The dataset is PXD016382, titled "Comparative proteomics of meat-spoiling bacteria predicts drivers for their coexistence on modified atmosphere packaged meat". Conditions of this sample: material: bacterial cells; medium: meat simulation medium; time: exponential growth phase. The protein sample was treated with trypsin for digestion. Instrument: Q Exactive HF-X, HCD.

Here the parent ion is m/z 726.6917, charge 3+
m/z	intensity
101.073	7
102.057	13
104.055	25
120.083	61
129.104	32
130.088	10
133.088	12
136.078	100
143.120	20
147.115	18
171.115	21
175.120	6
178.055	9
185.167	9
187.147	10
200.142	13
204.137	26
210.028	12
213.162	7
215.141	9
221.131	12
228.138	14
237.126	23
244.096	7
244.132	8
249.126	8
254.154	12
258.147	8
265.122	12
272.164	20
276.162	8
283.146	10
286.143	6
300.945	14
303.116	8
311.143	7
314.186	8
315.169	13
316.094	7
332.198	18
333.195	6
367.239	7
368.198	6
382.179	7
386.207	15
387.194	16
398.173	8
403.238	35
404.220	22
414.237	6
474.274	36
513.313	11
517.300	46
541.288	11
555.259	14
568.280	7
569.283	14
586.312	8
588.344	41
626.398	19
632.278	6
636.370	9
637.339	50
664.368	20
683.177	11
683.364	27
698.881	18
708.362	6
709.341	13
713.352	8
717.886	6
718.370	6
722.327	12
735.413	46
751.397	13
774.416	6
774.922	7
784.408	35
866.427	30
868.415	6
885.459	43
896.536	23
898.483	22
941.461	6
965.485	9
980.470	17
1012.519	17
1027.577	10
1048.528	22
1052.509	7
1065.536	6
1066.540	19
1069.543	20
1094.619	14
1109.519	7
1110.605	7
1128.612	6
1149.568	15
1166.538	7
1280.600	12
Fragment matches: 101.073 is imm(Q) | 102.057 is imm(E) | 120.083 is imm(F) | 129.104 is y1-H2O | 130.088 is y1-NH3 | 136.078 is imm(Y) | 147.115 is y1 | 258.147 is y2-H2O | 276.162 is y2 | 382.179 is int(YFA) | 386.207 is y3-H2O | 387.194 is y3-NH3 | 404.220 is y3 | 517.300 is y4 | 555.259 is b9++ | 588.344 is y5 | 632.278 is b11-NH3++ | 636.370 is a5 | 664.368 is b5 | 722.327 is b12++ | 735.413 is y6 | 751.397 is b6 | 866.427 is b7 | 898.483 is y7 | 980.470 is b8 | 1012.519 is y8 | 1052.509 is y9-NH3 | 1069.543 is y9 | 1109.519 is b9 | 1166.538 is b10 | 1280.600 is b11
Call: RVFNFSDNEGNYFAIQEK [99%]
Modifications: none | Monoisotopic mass: 2177.0178 Da | Precursor mass error: +16.3 ppm | Bonds covered: 13 of 17